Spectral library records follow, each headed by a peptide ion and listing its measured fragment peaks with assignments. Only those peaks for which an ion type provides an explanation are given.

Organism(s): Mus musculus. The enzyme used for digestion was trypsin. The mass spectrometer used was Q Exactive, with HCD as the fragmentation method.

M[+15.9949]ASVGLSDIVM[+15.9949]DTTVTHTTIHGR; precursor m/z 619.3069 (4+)
-----
mz 922.482, relInt 100, annotation y8
mz 684.379, relInt 75, annotation y6
mz 777.342, relInt 74, annotation b8
mz 821.436, relInt 55, annotation y7
mz 669.840, relInt 49, annotation y12^2
mz 219.079, relInt 48, annotation b2
mz 369.198, relInt 44, annotation y3
mz 743.859, relInt 42, annotation y13^2 isotope
mz 743.356, relInt 41, annotation y13^2
mz 792.892, relInt 41, annotation y14^2
mz 191.084, relInt 38, annotation a2
mz 711.359, relInt 36, annotation y13-CH4SO^2
mz 760.891, relInt 35, annotation y14-CH4SO^2
mz 201.122, relInt 34, annotation int. LS
mz 612.327, relInt 31, annotation y11^2
mz 583.331, relInt 28, annotation y5
mz 1021.551, relInt 26, annotation y9
mz 387.169, relInt 25, annotation b4-H2O
mz 462.199, relInt 25, annotation b5
mz 461.744, relInt 22, annotation y8^2
mz 175.118, relInt 19, annotation y1
mz 288.101, relInt 19, annotation b3-H2O
mz 482.283, relInt 19, annotation y4
mz 511.286, relInt 18, annotation b6-CH4SO
mz 1338.675, relInt 17, annotation y12
mz 575.285, relInt 17, annotation b6
mz 229.117, relInt 17, annotation int. DI
-----
Chance of being right: 0.99

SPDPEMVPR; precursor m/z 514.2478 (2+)
-----
mz 72.081, relInt 100, annotation immonium V
mz 728.373, relInt 71, annotation y6
mz 84.045, relInt 56, annotation immonium E-H2O
mz 175.118, relInt 55, annotation y1
mz 185.091, relInt 35, annotation b2
mz 364.689, relInt 29, annotation y6^2
mz 502.279, relInt 24, annotation y4
mz 300.118, relInt 24, annotation b3
mz 157.097, relInt 23, annotation a2
mz 102.055, relInt 21, annotation immonium E
mz 158.092, relInt 17, annotation y1-NH3
mz 272.171, relInt 16, annotation y2
mz 255.144, relInt 15, annotation y2-NH3
mz 843.402, relInt 13, annotation y7
-----
Chance of being right: 0.99

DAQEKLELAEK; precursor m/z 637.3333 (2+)
-----
mz 129.102, relInt 100, annotation y1-H2O
mz 147.112, relInt 83, annotation y1
mz 159.076, relInt 56, annotation a2
mz 101.071, relInt 56, annotation immonium Q
mz 130.086, relInt 49, annotation y1-NH3
mz 187.070, relInt 46, annotation b2
mz 258.144, relInt 45, annotation y2-H2O
mz 959.538, relInt 45, annotation y8
mz 830.495, relInt 43, annotation y7
mz 702.401, relInt 35, annotation y6
mz 535.789, relInt 35, annotation y9-NH3^2
mz 460.274, relInt 34, annotation y4
mz 347.191, relInt 33, annotation y3
mz 276.154, relInt 32, annotation y2
mz 589.316, relInt 25, annotation y5
mz 535.297, relInt 23, annotation y9-H2O^2
mz 102.055, relInt 22, annotation immonium E
mz 814.390, relInt 22, annotation b7
mz 579.819, relInt 21, annotation y10^2
mz 444.171, relInt 18, annotation b4
mz 315.128, relInt 18, annotation b3
mz 258.108, relInt 17, annotation int. QE
mz 685.346, relInt 13, annotation b6
mz 628.822, relInt 11, annotation p-NH3^2
mz 684.391, relInt 11, annotation y6-H2O
mz 927.476, relInt 10, annotation b8
mz 667.338, relInt 9, annotation b6-H2O
mz 628.326, relInt 9, annotation p-H2O^2
mz 1087.597, relInt 9, annotation y9
mz 200.102, relInt 8, annotation int. AQ
mz 998.513, relInt 8, annotation b9
mz 571.310, relInt 8, annotation y5-H2O
-----
Chance of being right: 0.99

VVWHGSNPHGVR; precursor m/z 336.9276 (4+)
-----
mz 110.071, relInt 100, annotation immonium H
mz 331.208, relInt 56, annotation y3
mz 320.829, relInt 41, annotation y9^3
mz 480.741, relInt 41, annotation y9^2
mz 159.091, relInt 35, annotation immonium W
mz 823.415, relInt 29, annotation y8
mz 565.319, relInt 29, annotation y5
mz 283.163, relInt 25, annotation y5^2
mz 175.118, relInt 25, annotation y1
mz 195.087, relInt 24, annotation int. HG
mz 468.267, relInt 24, annotation y4
mz 171.149, relInt 22, annotation a2
mz 412.211, relInt 19, annotation y8^2
mz 234.637, relInt 17, annotation y4^2
mz 324.144, relInt 13, annotation int. WH
mz 396.161, relInt 12, annotation int. HGSN
mz 766.394, relInt 10, annotation y7
mz 471.735, relInt 7, annotation y9-H2O^2
mz 679.360, relInt 7, annotation y6
-----
Chance of being right: 0.99